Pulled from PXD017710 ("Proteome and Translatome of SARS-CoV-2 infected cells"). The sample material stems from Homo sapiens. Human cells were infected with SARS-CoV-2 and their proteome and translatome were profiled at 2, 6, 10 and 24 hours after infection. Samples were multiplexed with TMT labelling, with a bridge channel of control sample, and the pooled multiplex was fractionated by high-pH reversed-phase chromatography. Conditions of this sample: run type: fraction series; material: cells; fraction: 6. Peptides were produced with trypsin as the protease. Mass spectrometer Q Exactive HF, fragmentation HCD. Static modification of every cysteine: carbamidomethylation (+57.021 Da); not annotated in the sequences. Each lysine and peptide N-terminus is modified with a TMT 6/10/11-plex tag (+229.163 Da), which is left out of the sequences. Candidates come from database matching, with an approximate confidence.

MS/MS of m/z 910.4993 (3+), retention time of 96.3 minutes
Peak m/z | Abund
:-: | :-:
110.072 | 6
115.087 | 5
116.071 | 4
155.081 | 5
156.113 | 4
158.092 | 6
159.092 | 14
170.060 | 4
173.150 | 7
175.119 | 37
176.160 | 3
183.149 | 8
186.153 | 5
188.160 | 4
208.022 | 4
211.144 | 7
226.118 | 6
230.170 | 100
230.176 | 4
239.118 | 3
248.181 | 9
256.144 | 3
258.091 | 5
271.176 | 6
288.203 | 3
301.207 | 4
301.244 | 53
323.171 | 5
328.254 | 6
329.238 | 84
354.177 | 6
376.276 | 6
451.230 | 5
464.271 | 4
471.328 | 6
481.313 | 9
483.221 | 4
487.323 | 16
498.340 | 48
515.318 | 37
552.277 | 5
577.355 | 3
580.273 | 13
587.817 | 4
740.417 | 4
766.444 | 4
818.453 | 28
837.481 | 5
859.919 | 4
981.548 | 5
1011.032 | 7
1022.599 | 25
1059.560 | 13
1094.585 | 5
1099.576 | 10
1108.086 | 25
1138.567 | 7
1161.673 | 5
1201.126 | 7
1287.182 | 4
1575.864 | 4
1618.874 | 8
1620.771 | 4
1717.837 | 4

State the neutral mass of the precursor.
Neutral mass: 2728.476 Da; formula: (m/z − 1.00728) × 3.

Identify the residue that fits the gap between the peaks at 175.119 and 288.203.
Taking the difference yields 113.084, in agreement with leucine or isoleucine (L/I), residue mass 113.084.

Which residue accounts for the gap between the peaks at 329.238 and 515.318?
The residue matching the gap of 186.080 is tryptophan (W), residue mass 186.079.

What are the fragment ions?
175.119 is y1 +R, 288.203 is y2 +L, 498.340 is y4 +PL, 1022.599 is y9, 818.453 is y14 2+, 1011.032 is y18 2+, 1059.560 is y19 2+ +P, 1108.086 is y20 2+ +P, 1201.126 is y21 2+ +W, 329.238 is b1 +V, 515.318 is b2 +W, 766.444 is b5 +PPG, 837.481 is b6 +A, 1094.585 is b8 +QE, 158.092 is y1-NH3, 271.176 is y2-NH3, 481.313 is y4-NH3, 1161.673 is y10-NH3, 1618.874 is y14-NH3, 1099.576 is y20-NH3 2+, 301.244 is a1, 487.323 is a2, 155.081 is internal PG, 183.149 is internal PL-CO, 211.144 is internal PL, 226.118 is internal PGA, 258.091 is internal PC, 323.171 is internal PPGA, 354.177 is internal PGAQ, 451.230 is internal PPGAQ, 483.221 is internal PGAQE, 580.273 is internal PPGAQE, 159.092 is immonium W, 230.170 is whole tag

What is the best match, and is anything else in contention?
1. VWPPGAQEPCTVRPAQVEPLLR, 0.99